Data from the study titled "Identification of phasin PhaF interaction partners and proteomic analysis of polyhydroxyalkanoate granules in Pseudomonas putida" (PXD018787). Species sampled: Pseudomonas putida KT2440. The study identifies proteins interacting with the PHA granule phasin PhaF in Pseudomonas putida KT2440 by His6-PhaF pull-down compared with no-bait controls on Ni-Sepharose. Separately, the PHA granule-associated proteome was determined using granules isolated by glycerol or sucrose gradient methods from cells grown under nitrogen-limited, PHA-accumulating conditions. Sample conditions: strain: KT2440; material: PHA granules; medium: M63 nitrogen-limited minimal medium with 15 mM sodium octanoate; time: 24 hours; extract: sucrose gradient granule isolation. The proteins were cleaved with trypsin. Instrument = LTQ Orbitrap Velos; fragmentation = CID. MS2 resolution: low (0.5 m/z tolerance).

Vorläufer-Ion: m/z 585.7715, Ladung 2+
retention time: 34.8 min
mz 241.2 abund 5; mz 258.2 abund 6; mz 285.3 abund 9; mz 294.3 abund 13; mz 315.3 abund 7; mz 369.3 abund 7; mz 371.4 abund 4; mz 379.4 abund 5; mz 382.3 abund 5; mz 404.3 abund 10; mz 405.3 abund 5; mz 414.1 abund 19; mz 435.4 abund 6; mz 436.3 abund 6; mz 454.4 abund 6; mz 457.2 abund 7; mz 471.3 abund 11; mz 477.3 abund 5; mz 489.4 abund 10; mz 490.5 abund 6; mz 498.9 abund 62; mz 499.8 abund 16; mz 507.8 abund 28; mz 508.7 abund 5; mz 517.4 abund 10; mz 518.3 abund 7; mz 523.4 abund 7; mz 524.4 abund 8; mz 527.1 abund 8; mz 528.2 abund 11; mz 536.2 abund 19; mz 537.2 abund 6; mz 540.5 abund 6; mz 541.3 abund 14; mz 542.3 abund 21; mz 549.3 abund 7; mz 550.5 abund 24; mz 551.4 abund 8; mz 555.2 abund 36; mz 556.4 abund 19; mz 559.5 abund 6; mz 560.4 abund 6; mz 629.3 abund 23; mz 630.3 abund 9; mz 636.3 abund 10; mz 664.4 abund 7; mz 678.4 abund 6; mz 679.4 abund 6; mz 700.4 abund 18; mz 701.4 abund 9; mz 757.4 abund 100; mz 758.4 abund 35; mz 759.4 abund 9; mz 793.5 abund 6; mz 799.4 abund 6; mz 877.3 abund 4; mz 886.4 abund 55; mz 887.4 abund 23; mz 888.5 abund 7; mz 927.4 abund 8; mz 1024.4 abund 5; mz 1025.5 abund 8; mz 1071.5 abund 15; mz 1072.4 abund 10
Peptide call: VGQEGAD(cam)YFK, 0.90
PTMs: carbamidomethylation on D7
Elemental formula: C52H75N13O18
Precursor error: -5.9 ppm
Source protein: Poly granule-associated protein (PP_5008, Q88D20)
Protein positions: 37-46
Species: Pseudomonas putida
Observed mass: 1169.528 Da
Residues the ladder does not order: none
Identified fragments:
- 285.3: b3
- 294.3: y2
- 414.1: b4
- 457.2: y3
- 471.3: b5
- 498.9: y8-H2O++
- 507.8: y8++
- 536.2: y9++
- 542.3: b6
- 629.3: y4
- 630.3: y4 iso1
- 700.4: y5
- 701.4: y5 iso1
- 757.4: y6
- 758.4: y6 iso1
- 877.3: b8
- 886.4: y7
- 887.4: y7 iso1
- 1024.4: b9
- 1071.5: y9
- 1072.4: y9 iso1